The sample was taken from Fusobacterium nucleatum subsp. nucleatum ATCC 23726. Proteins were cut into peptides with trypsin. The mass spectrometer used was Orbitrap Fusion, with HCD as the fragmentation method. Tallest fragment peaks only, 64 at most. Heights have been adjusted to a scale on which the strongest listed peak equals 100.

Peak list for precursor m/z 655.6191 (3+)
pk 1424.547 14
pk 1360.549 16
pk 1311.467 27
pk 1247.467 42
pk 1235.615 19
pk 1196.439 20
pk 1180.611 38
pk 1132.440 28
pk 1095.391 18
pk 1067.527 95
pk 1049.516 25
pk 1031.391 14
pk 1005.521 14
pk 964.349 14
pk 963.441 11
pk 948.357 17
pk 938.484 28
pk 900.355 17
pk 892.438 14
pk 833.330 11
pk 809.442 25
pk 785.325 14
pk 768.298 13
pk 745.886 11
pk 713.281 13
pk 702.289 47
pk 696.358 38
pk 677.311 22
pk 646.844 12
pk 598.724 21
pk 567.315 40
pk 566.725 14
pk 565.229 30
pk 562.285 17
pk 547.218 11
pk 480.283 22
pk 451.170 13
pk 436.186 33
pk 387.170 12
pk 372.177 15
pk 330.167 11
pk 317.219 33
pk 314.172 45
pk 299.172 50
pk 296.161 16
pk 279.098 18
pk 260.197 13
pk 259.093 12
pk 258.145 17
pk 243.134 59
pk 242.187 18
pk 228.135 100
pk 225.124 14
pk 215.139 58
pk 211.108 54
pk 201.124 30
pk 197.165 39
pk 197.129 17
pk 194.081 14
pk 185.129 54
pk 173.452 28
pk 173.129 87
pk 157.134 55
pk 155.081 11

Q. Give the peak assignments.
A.
211.108 b2-NH3
228.135 b2
258.145 y2-H2O
296.161 internal ALE-H2O
299.172 b3
314.172 internal ALE
330.167 internal IDT
436.186 y3
547.218 y4-H2O
565.229 y4
566.725 y9-CH4SO++
598.724 y9++
702.289 y5
768.298 y12-H2O++
833.330 y6
948.357 y7
1031.391 y8-CH4SO
1095.391 y8
1132.440 y9-CH4SO
1196.439 y9
1247.467 y10-CH4SO
1311.467 y10
1360.549 y11-CH4SO
1424.547 y11

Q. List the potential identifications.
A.
#1 VQALEIDTM(+15.99)DMHEC(+57.02)EK [very likely, 90%]
#2 VQALEIDTMDM(+15.99)HEC(+57.02)EK [long shot, 5%]

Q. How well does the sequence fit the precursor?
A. Calculated m/z 655.6181 implies an error of +1.5 ppm.

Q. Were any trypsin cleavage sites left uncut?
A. No, none.

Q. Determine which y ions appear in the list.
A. y3, y4, y5, y6, y7, y8, y9, y10 and y11.